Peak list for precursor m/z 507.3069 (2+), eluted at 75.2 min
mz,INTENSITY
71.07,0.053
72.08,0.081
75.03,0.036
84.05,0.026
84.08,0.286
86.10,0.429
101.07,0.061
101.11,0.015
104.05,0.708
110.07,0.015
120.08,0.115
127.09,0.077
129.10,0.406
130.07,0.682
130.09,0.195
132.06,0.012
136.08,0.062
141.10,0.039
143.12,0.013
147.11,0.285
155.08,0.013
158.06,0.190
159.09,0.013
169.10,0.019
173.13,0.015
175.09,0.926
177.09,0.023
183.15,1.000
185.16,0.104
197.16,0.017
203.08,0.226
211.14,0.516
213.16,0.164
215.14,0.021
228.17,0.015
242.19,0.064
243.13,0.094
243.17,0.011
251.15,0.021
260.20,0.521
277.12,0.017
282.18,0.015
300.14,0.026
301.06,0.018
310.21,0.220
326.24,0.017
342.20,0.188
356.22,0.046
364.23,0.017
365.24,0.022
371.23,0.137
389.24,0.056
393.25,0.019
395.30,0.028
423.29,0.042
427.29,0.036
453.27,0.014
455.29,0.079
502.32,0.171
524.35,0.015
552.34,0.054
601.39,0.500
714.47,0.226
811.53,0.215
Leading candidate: MAPLVLELK - 99%
Elemental formula: C47H84N10O12S
Theoretical neutral mass: 1012.5991 Da
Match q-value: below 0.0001
Ion assignments: 72.08: imm(V); 84.05: imm(E-H2O); 84.08: imm(K-NH3); 86.10: imm(L/I); 101.11: imm(K); 104.05: imm(M); 129.10: y1-H2O; 130.09: y1-NH3; 141.10: internal AP-CO; 147.11: y1; 169.10: internal AP; 175.09: a2; 183.15: internal PL-CO; 185.16: internal LV-CO; 203.08: b2; 211.14: internal PL; 213.16: internal LV; 215.14: internal LE-CO; 242.19: y2-H2O; 243.13: internal LE; 243.17: y2-NH3; 260.20: y2; 282.18: internal APL; 300.14: b3; 310.21: internal PLV; 326.24: internal LVL; 342.20: internal VLE; 356.22: internal LEL; 371.23: y3-H2O; 389.24: y3; 423.29: internal PLVL; 455.29: internal LVLE; 502.32: y4; 552.34: internal PLVLE; 601.39: y5; 714.47: y6; 811.53: y7

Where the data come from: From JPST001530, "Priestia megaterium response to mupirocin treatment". The analysed material came from Priestia megaterium NBRC 15308 = ATCC 14581. The sample: strain: NBRC 15308 (ATCC 14581). Proteolytic enzyme: trypsin. Run on Q Exactive.